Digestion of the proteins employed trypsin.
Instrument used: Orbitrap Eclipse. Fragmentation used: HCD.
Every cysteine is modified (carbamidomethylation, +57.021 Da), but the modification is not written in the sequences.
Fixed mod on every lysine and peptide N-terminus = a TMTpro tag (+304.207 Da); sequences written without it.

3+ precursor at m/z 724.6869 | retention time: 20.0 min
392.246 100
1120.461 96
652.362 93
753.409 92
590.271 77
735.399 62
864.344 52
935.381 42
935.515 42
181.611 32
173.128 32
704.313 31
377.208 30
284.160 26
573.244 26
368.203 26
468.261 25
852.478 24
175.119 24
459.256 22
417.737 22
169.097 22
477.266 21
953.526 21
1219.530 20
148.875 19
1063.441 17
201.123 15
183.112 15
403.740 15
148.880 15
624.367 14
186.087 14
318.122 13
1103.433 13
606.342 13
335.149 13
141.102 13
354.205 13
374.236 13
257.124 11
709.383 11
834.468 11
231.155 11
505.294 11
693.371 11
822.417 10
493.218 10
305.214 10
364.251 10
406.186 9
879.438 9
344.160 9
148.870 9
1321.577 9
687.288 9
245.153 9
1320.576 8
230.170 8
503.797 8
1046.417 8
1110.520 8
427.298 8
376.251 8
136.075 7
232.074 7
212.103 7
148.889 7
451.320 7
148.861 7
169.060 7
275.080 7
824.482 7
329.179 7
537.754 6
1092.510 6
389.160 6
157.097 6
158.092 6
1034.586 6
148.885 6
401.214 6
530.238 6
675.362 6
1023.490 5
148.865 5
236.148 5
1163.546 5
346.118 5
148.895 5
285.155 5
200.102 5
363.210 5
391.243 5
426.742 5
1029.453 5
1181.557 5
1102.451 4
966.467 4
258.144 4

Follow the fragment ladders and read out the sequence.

The precursor has m/z 724.6869 and charge 3+, which gives a neutral mass of 2171.039 Da.

With water plus a proton (19.018) as the starting point, the y ladder from the C-terminus reads:
y1 175.119: +156.101 = R
y2 335.149: +160.030 = C(+57.02)
y3 406.186: +71.037 = A
y4 493.218: +87.032 = S
y5 590.271: +97.053 = P
y6 704.313: +114.042 = N
y7 864.344: +160.031 = C(+57.02)
y8 935.381: +71.037 = A
y9 1063.441: +128.060 = Q
y10 1120.461: +57.020 = G
y11 1219.530: +99.069 = V
y12 1320.576: +101.046 = T
From the last y ion to the whole peptide (MH+): 851.47 = an unassigned stretch

Here is the b series, read from the N-terminus and starting from a proton (1.007):
b1 392.246: +391.239 = S with the terminal +304.21
b3 652.362: +260.116 = a mass that would fit L/I + M(+15.99), or P + Y
b4 753.409: +101.047 = T
b5 852.478: +99.069 = V
b6 953.526: +101.048 = T

Sequence with mass gaps: S<gap 260.116>TVTVGQACNPSACR.

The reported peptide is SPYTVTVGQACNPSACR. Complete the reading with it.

PY weighs 260.116, for the gap of 260.116.
Total: 2171.042 Da calculated, 2171.039 Da from the precursor.

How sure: very high, 99%
Fragment assignments:
mz,ion
136.075,imm(Y)
157.097,int. VG
158.092,y1-NH3
173.128,int. TV-CO
175.119,y1
183.112,int. TV-H2O
186.087,int. GQ
200.102,int. QA
201.123,int. TV
212.103,int. NP
232.074,int. AC
257.124,int. GQA
258.144,int. TVG
275.080,int. CN
285.155,int. VGQ
305.214,cleaved tag
318.122,y2-NH3
335.149,y2
346.118,int. ACN
364.251,a1
389.160,y3-NH3
392.246,b1
406.186,y3
493.218,y4
573.244,y5-NH3
590.271,y5
624.367,a3
652.362,b3
687.288,y6-NH3
704.313,y6
735.399,b4-H2O
753.409,b4
824.482,a5
834.468,b5-H2O
852.478,b5
864.344,y7
935.381,y8
935.515,b6-H2O
953.526,b6
1034.586,b7-H2O
1046.417,y9-NH3
1063.441,y9
1102.451,y10-H2O
1103.433,y10-NH3
1120.461,y10
1219.530,y11
1320.576,y12
1321.577,y12 isotope